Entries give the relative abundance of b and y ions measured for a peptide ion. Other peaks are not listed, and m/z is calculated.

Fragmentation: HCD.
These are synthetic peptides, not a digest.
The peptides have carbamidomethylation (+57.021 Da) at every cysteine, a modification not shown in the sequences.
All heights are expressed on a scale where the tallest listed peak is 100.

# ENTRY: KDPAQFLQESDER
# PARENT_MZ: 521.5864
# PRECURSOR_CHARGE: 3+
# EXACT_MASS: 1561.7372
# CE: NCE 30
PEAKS
175.119/15% y1
244.129/11% b2
253.614/3% y4++
270.642/12% b5++
304.162/68% y2
341.182/1% b3
344.177/8% b6++
382.164/4% y6++
400.719/4% b7++
412.219/9% b4
419.188/12% y3
438.707/2% y7++
506.221/41% y4
540.278/64% b5
635.263/81% y5
660.315/2% y11++
687.346/100% b6
763.322/97% y6
800.430/23% b7
876.406/17% y7
928.489/4% b8
1023.474/5% y8
//

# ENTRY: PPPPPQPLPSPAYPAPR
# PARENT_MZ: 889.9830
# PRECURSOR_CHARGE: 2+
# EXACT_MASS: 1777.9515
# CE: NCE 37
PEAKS
175.119/2% y1
195.113/27% b2
272.172/5% y2
292.166/3% b3
440.262/14% y4
478.253/8% y9++
583.322/3% y11++
603.325/6% y5
674.362/1% y6
695.878/5% y13++
744.404/100% y14++
771.415/14% y7
792.930/20% y15++
841.457/11% y16++
858.447/5% y8
955.500/60% y9
1068.584/8% y10
1165.636/98% y11
1293.695/8% y12
1390.748/48% y13
1487.801/33% y14
1584.853/27% y15
//

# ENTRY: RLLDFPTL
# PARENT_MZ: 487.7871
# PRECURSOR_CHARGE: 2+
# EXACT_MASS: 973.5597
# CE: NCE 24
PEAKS
132.102/18% y1
233.150/1% y2
323.190/2% b5++
330.202/22% y3
371.716/9% b6++
383.277/3% b3
422.240/15% b7++
477.271/3% y4
498.303/24% b4
645.372/100% b5
843.472/34% b7
//